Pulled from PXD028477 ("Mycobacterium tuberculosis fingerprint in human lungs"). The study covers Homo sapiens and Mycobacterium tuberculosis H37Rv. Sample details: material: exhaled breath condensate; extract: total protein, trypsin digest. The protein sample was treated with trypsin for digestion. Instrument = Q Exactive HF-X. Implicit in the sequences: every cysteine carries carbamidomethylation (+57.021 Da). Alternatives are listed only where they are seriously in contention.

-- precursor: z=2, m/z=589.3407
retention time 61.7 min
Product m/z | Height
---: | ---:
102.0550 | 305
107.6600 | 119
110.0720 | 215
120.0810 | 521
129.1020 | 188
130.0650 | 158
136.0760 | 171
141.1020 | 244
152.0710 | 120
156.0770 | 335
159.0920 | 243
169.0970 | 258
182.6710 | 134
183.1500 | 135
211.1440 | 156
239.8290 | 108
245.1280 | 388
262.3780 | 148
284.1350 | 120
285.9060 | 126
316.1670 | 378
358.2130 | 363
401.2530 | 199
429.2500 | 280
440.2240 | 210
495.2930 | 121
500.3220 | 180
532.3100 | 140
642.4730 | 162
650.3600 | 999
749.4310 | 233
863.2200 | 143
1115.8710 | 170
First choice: APFLVPLGVGAH [0.99]
Chemical formula: C57H88N14O13 | Calculated mass: 1176.6655 Da | Mass error: +1.1 ppm | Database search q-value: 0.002 | Protein match: Uncharacterized protein Rv0906 (Rv0906, P9WKP3) | Taxon: Mycobacterium tuberculosis | Precursor neutral mass: 1176.667 Da | Cleavage: one end was not made by the enzyme | Residues whose order the peaks leave open: A1-P2, P6-L7, G8-V9, G10-A11
Peaks accounted for: y_1 (156.0770); y_3 (284.1350); y_5 (440.2240); y_7 (650.3600); y_8 (749.4310); b_2 (169.0970); b_3 (316.1670); b_4 (429.2500); a_2 (141.1020); a_4 (401.2530); internal PL-CO (183.1500); internal PL (211.1440); internal PF (245.1280); internal PFL (358.2130); internal PLGVGA (495.2930); imm(H) (110.0720); imm(F) (120.0810)